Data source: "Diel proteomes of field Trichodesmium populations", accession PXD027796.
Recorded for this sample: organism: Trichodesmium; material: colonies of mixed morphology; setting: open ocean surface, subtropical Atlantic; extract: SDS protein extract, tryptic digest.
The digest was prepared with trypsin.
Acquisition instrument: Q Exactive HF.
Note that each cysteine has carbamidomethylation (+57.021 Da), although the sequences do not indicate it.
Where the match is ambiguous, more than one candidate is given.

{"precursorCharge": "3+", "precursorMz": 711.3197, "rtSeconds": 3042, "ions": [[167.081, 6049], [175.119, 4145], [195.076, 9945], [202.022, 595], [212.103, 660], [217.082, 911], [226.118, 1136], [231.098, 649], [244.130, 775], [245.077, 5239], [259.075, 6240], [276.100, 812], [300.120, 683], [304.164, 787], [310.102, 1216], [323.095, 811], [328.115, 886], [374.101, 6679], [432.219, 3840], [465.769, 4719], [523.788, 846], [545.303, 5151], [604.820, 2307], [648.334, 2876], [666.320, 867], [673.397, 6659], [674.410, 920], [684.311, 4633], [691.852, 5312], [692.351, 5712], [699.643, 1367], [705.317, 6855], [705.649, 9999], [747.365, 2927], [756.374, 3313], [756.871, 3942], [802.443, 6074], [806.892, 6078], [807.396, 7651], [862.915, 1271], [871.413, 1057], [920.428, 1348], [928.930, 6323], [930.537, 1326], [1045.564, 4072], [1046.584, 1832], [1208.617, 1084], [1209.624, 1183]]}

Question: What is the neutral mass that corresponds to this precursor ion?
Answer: It comes to 2130.937 Da, via (m/z − 1.00728) × 3.

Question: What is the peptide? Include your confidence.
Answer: {"QM[+15.9949]EETDSSYDKEKLQER": "very strong"}

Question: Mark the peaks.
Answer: {"y(1)": 175.119, "y(2)": 304.164, "y(3)": 432.219, "y(4)": 545.303, "y(5)": 673.397, "y(6)": 802.443, "y(7)": 930.537, "y(7)²⁺": 465.769, "y(8)": 1045.564, "y(9)": 1208.617, "y(9)²⁺": 604.820, "y(10)²⁺": 648.334, "y(11)²⁺": 691.852, "y(15)²⁺": 928.930, "b(2)": 276.100, "y(15)-NH3²⁺": 920.428, "b(2)-CH4SO": 212.103, "b(2)-NH3": 259.075, "parent-H2O³⁺": 705.317, "parent-NH3³⁺": 705.649, "int. TD": 217.082, "int. ET": 231.098, "int. DK": 244.130, "y(11)²⁺ iso1": 692.351, "y(9) iso1": 1209.624}

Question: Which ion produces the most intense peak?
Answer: m/z 705.649, ion parent-NH3³⁺, the whole peptide after loss of ammonia.